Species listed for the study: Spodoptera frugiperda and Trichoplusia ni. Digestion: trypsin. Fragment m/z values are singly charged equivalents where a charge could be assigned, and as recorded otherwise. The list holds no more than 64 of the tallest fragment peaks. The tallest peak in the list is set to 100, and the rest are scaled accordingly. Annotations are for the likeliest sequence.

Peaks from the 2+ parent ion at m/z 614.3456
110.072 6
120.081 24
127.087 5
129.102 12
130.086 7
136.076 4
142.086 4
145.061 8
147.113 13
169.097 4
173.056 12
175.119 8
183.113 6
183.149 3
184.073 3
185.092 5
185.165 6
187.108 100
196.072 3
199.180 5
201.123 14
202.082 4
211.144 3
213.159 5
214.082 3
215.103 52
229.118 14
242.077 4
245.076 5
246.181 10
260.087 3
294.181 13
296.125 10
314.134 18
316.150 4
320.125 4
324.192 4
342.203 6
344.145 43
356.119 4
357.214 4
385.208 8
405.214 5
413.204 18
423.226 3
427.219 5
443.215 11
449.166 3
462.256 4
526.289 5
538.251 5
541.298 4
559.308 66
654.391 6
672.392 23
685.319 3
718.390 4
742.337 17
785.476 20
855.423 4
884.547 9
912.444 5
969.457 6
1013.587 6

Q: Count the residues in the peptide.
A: The peptide is 11 residues long.

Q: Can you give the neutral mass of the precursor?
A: (m/z − 1.00728) × 2 = 1226.677 Da.

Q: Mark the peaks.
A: 147.113 -> y1 +K, 246.181 -> y2 +V, 462.256 -> y4 +SE, 559.308 -> y5 +P, 672.392 -> y6 +L, 785.476 -> y7 +I, 884.547 -> y8 +V, 1013.587 -> y9 +E, 215.103 -> b2 +DV, 344.145 -> b3 +E, 443.215 -> b4 +V, 129.102 -> y1-H2O, 130.086 -> y1-NH3, 357.214 -> y3-H2O, 541.298 -> y5-H2O, 187.108 -> a2, 316.150 -> a3, 183.149 -> internal LP-CO, 185.092 -> internal PS, 185.165 -> internal VI-CO, 201.123 -> internal VE-CO, 211.144 -> internal LP, 213.159 -> internal VI, 229.118 -> internal VE, 296.125 -> internal PSE-H2O, 314.134 -> internal PSE, 324.192 -> internal EVI-H2O, 342.203 -> internal EVI, 413.204 -> internal PSEV, 427.219 -> internal LPSE

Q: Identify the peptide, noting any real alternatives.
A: DVEVILPSEVK (0.99)

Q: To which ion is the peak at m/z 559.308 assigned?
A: The peak at m/z 559.308 is y5: the last 5 residues (PSEVK), charge 1+.

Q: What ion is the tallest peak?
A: For m/z 187.108, the assignment is a2: the first 2 residues (DV), charge 1+, minus CO.

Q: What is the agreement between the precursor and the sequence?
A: The m/z calculates to 614.3452, so the error is +0.7 ppm.